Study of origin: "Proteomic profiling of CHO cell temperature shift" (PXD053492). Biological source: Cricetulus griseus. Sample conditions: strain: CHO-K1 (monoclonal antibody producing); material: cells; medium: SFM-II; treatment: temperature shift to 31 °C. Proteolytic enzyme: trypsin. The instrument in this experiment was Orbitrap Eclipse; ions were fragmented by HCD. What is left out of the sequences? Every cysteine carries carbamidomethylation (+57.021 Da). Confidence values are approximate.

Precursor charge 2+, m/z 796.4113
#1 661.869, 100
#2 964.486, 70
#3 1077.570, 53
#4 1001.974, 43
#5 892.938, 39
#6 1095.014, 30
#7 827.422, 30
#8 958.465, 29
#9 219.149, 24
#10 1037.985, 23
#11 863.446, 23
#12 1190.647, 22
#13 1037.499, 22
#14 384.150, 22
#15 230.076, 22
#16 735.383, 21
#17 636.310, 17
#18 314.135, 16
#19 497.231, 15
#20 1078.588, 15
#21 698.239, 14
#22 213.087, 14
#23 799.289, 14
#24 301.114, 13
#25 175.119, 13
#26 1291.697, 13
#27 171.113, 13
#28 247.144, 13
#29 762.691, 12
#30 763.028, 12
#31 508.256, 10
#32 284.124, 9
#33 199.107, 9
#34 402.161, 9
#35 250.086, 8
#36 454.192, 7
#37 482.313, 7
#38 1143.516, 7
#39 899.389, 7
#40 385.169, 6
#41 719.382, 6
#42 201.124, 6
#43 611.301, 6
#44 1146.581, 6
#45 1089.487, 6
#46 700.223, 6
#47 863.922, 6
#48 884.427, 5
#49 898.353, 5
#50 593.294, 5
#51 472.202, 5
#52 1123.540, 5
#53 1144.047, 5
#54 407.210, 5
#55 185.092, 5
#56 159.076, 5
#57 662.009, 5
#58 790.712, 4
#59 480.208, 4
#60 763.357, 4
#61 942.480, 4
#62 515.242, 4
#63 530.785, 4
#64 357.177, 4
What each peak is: 175.119 y1 | 230.076 b2 | 301.114 b3 | 384.150 b4-H2O | 402.161 b4 | 407.210 y3 | 497.231 b5-H2O | 508.256 y4 | 515.242 b5 | 530.785 y9-NH3^2 | 611.301 b6-NH3 | 636.310 y5 | 735.383 y6 | 863.446 y7 | 964.486 y8 | 1077.570 y9 | 1190.647 y10 | 1291.697 y11
Top hit: DNATLLTQVQTTMR
Confidence: fairly high, 90%
Mods: none; Elemental formula: C65H114N20O24S; Intensity explained: 35%; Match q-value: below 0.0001; Species: Cricetulus griseus; Neutral mass: 1590.808 Da; Residues whose order the peaks leave open: D1-N2, T12-M13